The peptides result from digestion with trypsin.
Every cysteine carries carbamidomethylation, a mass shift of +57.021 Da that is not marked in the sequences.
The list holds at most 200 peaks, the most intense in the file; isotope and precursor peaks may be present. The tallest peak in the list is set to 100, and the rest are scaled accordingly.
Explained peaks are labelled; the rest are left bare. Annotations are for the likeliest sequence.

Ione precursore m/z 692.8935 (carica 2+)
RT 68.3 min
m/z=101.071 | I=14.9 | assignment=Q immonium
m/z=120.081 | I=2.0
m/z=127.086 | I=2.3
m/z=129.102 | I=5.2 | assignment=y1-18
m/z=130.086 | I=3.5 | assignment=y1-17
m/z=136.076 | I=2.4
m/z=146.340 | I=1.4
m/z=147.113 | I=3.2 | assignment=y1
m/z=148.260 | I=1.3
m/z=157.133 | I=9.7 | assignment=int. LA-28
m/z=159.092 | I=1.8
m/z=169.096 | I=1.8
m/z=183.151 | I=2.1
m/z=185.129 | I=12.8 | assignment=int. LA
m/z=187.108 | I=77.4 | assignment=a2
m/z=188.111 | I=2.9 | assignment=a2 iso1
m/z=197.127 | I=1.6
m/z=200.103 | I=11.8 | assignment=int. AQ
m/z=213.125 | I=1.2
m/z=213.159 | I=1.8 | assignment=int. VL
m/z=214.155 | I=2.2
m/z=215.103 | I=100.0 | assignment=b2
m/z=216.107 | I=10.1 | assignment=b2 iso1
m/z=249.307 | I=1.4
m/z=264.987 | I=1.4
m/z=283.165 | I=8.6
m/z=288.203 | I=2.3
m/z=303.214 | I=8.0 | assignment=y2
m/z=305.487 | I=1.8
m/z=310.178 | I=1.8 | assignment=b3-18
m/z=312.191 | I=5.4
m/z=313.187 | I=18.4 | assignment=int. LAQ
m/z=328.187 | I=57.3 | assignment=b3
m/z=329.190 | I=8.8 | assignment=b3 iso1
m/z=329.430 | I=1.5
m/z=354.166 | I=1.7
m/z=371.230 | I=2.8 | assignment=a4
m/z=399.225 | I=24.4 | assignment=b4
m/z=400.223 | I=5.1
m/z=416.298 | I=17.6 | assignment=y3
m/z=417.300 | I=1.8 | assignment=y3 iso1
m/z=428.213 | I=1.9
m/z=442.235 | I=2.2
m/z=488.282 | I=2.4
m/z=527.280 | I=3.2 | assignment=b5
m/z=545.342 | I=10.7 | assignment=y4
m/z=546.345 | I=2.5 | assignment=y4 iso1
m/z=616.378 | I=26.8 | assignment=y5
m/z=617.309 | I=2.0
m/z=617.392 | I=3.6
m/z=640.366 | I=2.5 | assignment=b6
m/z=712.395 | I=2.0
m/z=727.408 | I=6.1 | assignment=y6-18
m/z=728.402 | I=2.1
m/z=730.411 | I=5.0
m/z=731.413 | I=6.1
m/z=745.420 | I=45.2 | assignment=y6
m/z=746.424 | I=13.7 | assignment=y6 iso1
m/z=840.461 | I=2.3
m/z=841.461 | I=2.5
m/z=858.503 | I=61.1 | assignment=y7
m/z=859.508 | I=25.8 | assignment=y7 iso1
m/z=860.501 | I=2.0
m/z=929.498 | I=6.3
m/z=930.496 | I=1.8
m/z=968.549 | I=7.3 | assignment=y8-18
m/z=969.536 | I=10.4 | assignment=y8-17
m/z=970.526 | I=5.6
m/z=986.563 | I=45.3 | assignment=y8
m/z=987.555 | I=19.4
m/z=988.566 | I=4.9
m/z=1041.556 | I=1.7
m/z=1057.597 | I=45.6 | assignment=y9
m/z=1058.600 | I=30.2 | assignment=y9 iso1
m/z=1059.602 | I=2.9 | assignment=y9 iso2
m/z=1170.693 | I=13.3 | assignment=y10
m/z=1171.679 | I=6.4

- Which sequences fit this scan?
  DVLAQLEAELRK (99%)

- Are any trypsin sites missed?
  1 missed, following R11.